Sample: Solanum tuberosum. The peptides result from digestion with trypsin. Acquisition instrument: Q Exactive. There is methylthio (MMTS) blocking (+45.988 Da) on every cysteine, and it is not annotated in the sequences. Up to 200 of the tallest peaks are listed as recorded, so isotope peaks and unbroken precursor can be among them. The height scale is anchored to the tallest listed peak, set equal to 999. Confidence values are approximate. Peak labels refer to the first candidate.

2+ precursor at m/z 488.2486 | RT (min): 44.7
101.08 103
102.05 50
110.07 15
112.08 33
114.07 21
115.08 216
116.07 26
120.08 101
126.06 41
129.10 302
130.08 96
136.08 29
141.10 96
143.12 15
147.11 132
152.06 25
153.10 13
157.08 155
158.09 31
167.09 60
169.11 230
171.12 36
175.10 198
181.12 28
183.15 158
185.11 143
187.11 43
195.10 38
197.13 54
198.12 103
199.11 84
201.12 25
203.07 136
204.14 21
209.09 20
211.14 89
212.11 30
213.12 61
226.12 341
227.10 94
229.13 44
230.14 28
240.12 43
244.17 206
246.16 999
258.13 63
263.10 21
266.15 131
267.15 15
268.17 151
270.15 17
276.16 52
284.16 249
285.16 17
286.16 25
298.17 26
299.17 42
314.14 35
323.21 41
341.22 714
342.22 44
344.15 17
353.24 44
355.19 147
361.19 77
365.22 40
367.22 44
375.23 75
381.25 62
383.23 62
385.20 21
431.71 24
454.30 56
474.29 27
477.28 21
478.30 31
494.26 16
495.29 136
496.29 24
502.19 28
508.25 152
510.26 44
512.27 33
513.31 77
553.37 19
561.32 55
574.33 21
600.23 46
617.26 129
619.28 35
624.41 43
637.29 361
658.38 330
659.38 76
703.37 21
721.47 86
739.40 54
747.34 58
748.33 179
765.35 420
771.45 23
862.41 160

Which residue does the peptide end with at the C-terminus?
R, that is, arginine.

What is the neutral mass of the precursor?
The neutral mass is 974.483 Da, from (m/z − 1.00728) × 2.

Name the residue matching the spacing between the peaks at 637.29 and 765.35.
The step is 128.06; glutamine (Q) has residue mass 128.06 and matches it.

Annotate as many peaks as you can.
246.16 y(2), 361.19 y(3), 508.25 y(4), 637.29 y(5), 765.35 y(6), 862.41 y(7), 431.71 y(7)++, 211.14 b(2), 158.09 y(1)-NH3, 619.28 y(5)-H2O, 747.34 y(6)-H2O, 748.33 y(6)-NH3, 183.15 a(2), 617.26 int. PQEFD, 102.05 E immonium, 120.08 F immonium

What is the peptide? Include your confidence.
#1 LPQEFDAR - 99%
Looks chimeric with: KTPVSPEPAVIPPK (3+, m/z 487.29): 147.11 y(1), 244.17 y(2), 341.22 y(3), 454.30 y(4), 513.31 b(5), 553.37 y(5), 624.41 y(6), 739.40 b(7)